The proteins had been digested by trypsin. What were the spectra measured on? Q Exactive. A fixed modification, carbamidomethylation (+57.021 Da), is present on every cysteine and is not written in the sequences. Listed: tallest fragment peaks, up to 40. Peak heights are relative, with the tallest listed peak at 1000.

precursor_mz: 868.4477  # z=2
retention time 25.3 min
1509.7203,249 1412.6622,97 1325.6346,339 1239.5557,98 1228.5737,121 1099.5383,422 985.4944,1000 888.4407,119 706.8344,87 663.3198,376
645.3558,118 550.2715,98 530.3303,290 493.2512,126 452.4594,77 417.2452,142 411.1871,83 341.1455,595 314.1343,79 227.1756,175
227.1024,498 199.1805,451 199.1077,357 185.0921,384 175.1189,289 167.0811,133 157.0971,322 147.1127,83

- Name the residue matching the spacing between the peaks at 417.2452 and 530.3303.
  The two peaks differ by 113.0851; this matches leucine or isoleucine (L/I), residue mass 113.0841.

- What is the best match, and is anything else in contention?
  IIPSPENPNEDILER 0.99

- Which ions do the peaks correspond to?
  y1 at 175.1189; y3 at 417.2452; y4 at 530.3303; y5 at 645.3558; y7 at 888.4407; y8 at 985.4944; y8++ at 493.2512; y9 at 1099.5383; y9++ at 550.2715; y10 at 1228.5737; y11 at 1325.6346; y11++ at 663.3198; y12 at 1412.6622; y12++ at 706.8344; y13 at 1509.7203; b2 at 227.1756; a2 at 199.1805; PS-CO internal at 157.0971; PS-H2O internal at 167.0811; PS internal at 185.0921; PE-CO internal at 199.1077; PE internal at 227.1024; SPE internal at 314.1343; PEN internal at 341.1455; PSPE internal at 411.1871

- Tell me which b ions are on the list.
  b2.

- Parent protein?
  Joining chain of multimeric IgA and IgM (A0A9L0RV55), residues 238 to 252 (not unique: other genes encoding it, 8).